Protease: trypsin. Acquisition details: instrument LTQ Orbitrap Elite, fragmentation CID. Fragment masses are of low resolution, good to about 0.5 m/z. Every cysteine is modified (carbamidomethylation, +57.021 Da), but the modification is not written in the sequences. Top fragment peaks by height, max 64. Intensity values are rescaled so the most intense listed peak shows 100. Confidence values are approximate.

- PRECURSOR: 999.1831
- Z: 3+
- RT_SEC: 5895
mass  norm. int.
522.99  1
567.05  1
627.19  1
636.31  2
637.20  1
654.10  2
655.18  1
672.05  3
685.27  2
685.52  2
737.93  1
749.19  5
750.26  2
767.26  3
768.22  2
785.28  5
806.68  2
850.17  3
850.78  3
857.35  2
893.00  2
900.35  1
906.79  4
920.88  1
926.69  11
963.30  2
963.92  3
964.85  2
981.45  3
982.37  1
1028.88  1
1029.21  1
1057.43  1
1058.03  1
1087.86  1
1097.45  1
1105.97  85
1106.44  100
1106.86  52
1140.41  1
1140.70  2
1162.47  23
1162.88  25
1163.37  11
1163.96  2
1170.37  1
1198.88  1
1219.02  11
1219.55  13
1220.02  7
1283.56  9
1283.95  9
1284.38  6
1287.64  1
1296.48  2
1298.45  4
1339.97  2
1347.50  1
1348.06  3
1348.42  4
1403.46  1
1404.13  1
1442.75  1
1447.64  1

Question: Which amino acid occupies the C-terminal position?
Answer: The residue is arginine (R).

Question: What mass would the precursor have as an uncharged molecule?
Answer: (m/z − 1.00728) × 3 = 2994.527 Da.

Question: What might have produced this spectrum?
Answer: LSTQELLPGMILSNEPGYYRPGSFGIR, confident, 99%

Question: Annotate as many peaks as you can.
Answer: 1106.44 y20^2, 1162.88 y21^2, 1219.55 y22^2, 926.69 y25-H2O^3, 1283.95 y23^2, 785.28 b7, 1348.06 y24^2, 685.52 y12^2

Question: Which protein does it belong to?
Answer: X-Pro aminopeptidase (CUJ84_Chr003148, A0A2K9Z5G7, Rhizobium leguminosarum), residues 520 to 546 (other genes whose proteins hold it: 22).

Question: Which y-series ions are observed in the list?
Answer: y12, y20, y21, y22, y23 and y24.

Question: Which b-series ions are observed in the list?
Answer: b7.

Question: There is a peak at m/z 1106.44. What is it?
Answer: The ion at m/z 1106.44 is y20^2, corresponding to the last 20 residues (PGMILSNEPGYYRPGSFGIR), charge 2+.